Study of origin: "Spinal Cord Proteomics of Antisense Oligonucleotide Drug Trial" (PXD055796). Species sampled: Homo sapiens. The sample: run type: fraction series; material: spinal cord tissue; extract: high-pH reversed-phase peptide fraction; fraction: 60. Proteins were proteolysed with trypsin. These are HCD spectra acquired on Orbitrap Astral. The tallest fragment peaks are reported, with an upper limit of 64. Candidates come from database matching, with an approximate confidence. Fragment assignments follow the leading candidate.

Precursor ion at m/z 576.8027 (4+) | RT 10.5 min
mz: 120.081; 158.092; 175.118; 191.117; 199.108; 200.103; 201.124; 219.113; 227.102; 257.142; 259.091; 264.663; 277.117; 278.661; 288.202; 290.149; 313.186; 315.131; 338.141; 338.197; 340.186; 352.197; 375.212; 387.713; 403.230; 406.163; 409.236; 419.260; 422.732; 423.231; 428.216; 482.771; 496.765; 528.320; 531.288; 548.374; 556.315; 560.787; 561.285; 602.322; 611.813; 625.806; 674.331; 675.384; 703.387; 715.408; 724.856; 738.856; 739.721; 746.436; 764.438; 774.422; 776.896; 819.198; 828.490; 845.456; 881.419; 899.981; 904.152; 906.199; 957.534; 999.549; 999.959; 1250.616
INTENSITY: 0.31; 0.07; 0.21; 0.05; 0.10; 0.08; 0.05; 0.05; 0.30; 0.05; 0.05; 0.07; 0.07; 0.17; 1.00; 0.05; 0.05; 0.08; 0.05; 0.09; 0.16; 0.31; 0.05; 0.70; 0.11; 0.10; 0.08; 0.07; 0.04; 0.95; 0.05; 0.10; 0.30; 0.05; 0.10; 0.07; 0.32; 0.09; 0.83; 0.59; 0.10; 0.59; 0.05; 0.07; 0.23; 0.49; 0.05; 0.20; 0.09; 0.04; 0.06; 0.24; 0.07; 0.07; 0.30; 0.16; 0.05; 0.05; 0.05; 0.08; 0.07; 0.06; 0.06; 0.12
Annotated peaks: 175.118 is y1 +R | 288.202 is y2 +I | 403.230 is y3 +D | 531.288 is y4 +Q | 602.322 is y5 +A | 715.408 is y6 +L | 828.490 is y7 +L | 957.534 is y8 +E | 419.260 is b2 +[+304.2071]-GG | 556.315 is b3 +H | 278.661 is b3²⁺ | 703.387 is b4 +F | 352.197 is b4²⁺ | 774.422 is b5 +A | 387.713 is b5²⁺ | 845.456 is b6 +A | 423.231 is b6²⁺ | 496.765 is b7²⁺ +F | 561.285 is b8²⁺ +E | 1250.616 is b9 +E | 625.806 is b9²⁺ | 674.331 is b10²⁺ +P | 738.856 is b11²⁺ +E | 158.092 is y1-NH3 | 257.142 is y4-H2O²⁺ | 528.320 is a3 | 675.384 is a4 | 191.117 is int. FA-CO | 199.108 is int. EP-CO | 200.103 is int. AQ | 219.113 is int. FA | 227.102 is int. EP | 259.091 is int. EE | 277.117 is int. FE | 290.149 is int. FAA | 313.186 is int. LAQ | 315.131 is int. AQD | 340.186 is int. PEL | 428.216 is int. LAQD | 120.081 is F immonium
Interpretation: [+304.2071]-GGHFAAFEEPELLAQDIR (0.99)
PTMs: a TMTpro tag on the N-terminus | Formula: C98[13C]7H159N25[15N]2O31 | Calculated mass: 2303.1871 Da | Cleavages seen: 16 of 17 | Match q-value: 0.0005 | Taxon: Homo sapiens | Neutral mass: 2303.182 Da | Order taken from the database: G1-G2